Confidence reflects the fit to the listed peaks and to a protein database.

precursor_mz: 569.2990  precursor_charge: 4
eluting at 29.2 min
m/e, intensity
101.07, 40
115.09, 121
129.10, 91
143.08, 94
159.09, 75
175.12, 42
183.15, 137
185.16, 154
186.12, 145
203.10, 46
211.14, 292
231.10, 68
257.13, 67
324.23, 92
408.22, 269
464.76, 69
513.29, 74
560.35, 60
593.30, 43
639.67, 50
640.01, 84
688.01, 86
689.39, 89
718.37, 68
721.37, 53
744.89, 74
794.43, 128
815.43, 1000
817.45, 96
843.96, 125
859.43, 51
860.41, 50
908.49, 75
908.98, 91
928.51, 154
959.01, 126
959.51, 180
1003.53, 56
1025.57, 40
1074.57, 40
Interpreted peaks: 175.12 (y1 +R); 560.35 (y5); 689.39 (y6 +E); 817.45 (y7 +Q); 1003.53 (y8 +W); 1074.57 (y9 +A); 859.43 (y15²⁺); 688.01 (y18³⁺ +TDK); 593.30 (y10-NH3²⁺); 185.16 (a2); 101.07 (imm. Q); 159.09 (imm. W)
Suggested sequence: IVTDKSEEAVQAWQEAVSKR
Confidence in the match: good
Modifications: none
Calculated monoisotopic mass: 2273.1652 Da
Protein: Uncharacterized protein (Amuc_1704, B2UMG6)
Residues: 256-275
Protein's organism: Akkermansia muciniphila
Neutral mass: 2273.167 Da
Probably mixed in: LPIPALTEER (2+, m/z 569.83): 211.14 (b2); 324.23 (b3); 718.37 (y6); 815.43 (y7); 928.51 (y8); 1025.57 (y9)

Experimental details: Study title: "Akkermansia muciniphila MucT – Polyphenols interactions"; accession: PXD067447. The origin of the sample is Akkermansia muciniphila ATCC BAA-835. Experimental condition: strain: MucT (ATCC BAA-835); material: cells; medium: basal medium; treatment: vehicle control; time: 12 h. The peptides result from digestion with trypsin. Acquisition details: instrument Orbitrap Exploris 480, fragmentation HCD.